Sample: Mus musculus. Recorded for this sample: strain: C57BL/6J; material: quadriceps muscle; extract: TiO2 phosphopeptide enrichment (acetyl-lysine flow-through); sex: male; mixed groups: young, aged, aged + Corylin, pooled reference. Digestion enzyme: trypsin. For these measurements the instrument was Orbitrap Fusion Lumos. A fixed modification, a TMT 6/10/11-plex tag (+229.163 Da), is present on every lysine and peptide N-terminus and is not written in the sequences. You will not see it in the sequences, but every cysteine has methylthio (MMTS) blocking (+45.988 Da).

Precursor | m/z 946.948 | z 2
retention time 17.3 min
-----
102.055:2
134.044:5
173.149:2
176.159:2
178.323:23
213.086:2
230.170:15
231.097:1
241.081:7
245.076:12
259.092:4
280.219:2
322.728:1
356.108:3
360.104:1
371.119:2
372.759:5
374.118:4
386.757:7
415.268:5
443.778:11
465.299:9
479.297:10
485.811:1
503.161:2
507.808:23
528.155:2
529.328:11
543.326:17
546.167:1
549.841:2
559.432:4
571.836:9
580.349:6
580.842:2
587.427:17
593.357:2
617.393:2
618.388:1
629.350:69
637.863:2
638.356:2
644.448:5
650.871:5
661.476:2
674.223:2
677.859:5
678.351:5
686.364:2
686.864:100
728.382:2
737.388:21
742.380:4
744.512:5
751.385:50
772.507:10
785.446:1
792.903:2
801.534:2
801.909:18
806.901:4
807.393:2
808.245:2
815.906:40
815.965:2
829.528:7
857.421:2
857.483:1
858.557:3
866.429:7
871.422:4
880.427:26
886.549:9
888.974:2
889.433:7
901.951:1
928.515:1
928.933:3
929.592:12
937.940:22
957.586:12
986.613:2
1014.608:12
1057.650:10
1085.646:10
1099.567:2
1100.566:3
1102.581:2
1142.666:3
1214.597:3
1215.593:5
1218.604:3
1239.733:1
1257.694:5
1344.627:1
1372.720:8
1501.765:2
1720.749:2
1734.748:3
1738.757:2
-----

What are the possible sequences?
KGQGGAGAGDDEEED
Estimated confidence: very high, 99%
Close rivals: none close

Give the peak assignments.
134.044 y1 | 808.245 y7 | 587.427 b1 | 644.448 b2 | 772.507 b3 | 829.528 b4 | 886.549 b5 | 957.586 b6 | 1014.608 b7 | 507.808 b7++ | 1085.646 b8 | 543.326 b8++ | 1142.666 b9 | 571.836 b9++ | 1257.694 b10 | 629.350 b10++ | 1372.720 b11 | 686.864 b11++ | 1501.765 b12 | 751.385 b12++ | 815.906 b13++ | 880.427 b14++ | 245.076 y2-H2O | 374.118 y3-H2O | 503.161 y4-H2O | 677.859 b11-H2O++ | 678.351 b11-NH3++ | 742.380 b12-H2O++ | 806.901 b13-H2O++ | 807.393 b13-NH3++ | 871.422 b14-H2O++ | 559.432 a1 | 744.512 a3 | 801.534 a4 | 858.557 a5 | 929.592 a6 | 986.613 a7 | 1057.650 a8 | 937.940 p-H2O++ | 231.097 internal-EE-CO | 241.081 internal-EE-H2O | 259.092 internal-EE | 360.104 internal-DDE | 102.055 imm(E) | 230.170 whole tag

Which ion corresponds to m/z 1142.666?
m/z 1142.666 is identified as b9, representing the first 9 residues (KGQGGAGAG), charge 1+.

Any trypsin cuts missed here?
It contains 1, located after K1.